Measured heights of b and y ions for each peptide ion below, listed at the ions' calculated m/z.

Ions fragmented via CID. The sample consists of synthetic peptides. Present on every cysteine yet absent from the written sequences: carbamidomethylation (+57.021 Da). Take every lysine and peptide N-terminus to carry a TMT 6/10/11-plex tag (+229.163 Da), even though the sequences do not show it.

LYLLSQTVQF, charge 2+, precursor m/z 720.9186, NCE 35
294.145;305 [y2]
343.254;85 [b1]
393.213;34 [y3]
494.261;51 [y4]
506.318;51 [b2]
619.402;135 [b3]
622.320;51 [y5]
709.352;102 [y6]
732.486;254 [b4]
819.518;68 [b5]
822.436;51 [y7]
935.520;34 [y8]
947.576;152 [b6]
1048.624;135 [b7]
1098.583;34 [y9]
1147.692;999 [b8]

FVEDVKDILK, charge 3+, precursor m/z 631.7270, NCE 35
245.184;37 [y2++]
359.239;37 [y4++]
376.276;462 [y1]
377.239;130 [b1]
476.307;92 [b2]
489.360;278 [y2]
537.868;74 [y5++]
587.402;999 [y6++]
588.855;351 [b6++]
602.444;389 [y3]
605.350;148 [b3]
644.916;74 [y7++]
646.369;462 [b7++]
702.911;222 [b8++]
709.437;74 [y8++]
717.471;74 [y4]
720.377;444 [b4]
758.971;148 [y9++]
759.453;222 [b9++]
819.445;19 [b5]

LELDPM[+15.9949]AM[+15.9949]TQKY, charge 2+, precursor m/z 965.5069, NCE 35
472.297;87 [b2]
585.381;43 [b3]
700.408;999 [b4]
874.970;130 [b11++]
1230.606;434 [y8]

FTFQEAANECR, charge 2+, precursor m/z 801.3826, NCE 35
335.150;649 [y2]
377.239;450 [b1]
464.192;40 [y3]
478.286;340 [b2]
489.209;20 [y8++]
562.743;40 [y9++]
578.235;190 [y4]
613.267;10 [y10++]
625.355;350 [b3]
649.272;240 [y5]
720.309;999 [y6]
753.413;440 [b4]
849.352;310 [y7]
882.456;989 [b5]
953.493;529 [b6]
977.411;300 [y8]
1024.530;569 [b7]
1124.479;440 [y9]
1138.573;300 [b8]
1225.527;949 [y10]
1267.616;929 [b9]
1427.646;220 [b10]

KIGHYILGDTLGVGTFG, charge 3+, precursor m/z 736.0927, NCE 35
223.108;20 [y2]
381.177;20 [y4]
480.245;10 [y5]
529.332;30 [b5++]
537.267;40 [y6]
585.874;30 [b6++]
587.428;20 [b1]
642.416;999 [b7++]
650.351;50 [y7]
670.926;20 [b8++]
700.512;20 [b2]
757.534;20 [b3]
778.964;50 [b10++]
835.506;170 [b11++]
864.016;310 [b12++]
913.551;350 [b13++]
942.061;180 [b14++]
992.585;200 [b15++]

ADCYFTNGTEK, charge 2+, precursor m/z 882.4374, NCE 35
301.207;120 [b1]
376.276;500 [y1]
416.234;999 [b2]
505.318;190 [y2]
576.265;330 [b3]
606.366;130 [y3]
663.387;450 [y4]
739.328;460 [b4]
777.430;380 [y5]
886.397;160 [b5]
987.444;210 [b6]
1025.547;509 [y7]
1101.487;290 [b7]
1158.509;120 [b8]
1188.610;270 [y8]
1259.556;110 [b9]
1348.641;759 [y9]
1388.599;330 [b10]
1463.667;210 [y10]

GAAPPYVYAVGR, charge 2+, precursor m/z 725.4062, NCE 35
287.192;130 [b1]
331.209;20 [y3]
358.229;330 [b2]
402.246;50 [y4]
429.266;490 [b3]
462.751;20 [y8++]
511.277;50 [y9++]
526.319;40 [b4]
546.795;40 [y10++]
565.309;40 [y5]
582.314;10 [y11++]
623.371;10 [b5]
664.378;40 [y6]
786.435;180 [b6]
827.441;40 [y7]
885.503;210 [b7]
924.494;100 [y8]
1021.547;999 [y9]
1048.567;70 [b8]
1092.584;240 [y10]
1119.604;100 [b9]
1163.621;110 [y11]
1218.672;40 [b10]
1275.693;70 [b11]

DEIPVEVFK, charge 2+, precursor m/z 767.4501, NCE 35
345.197;150 [b1]
376.276;90 [y1]
474.240;639 [b2]
523.344;140 [y2]
587.324;470 [b3]
622.413;150 [y3]
684.377;30 [b4]
751.455;80 [y4]
783.445;40 [b5]
850.524;30 [y5]
912.488;110 [b6]
947.576;999 [y6]
1011.556;70 [b7]
1060.660;130 [y7]
1158.624;40 [b8]
1189.703;50 [y8]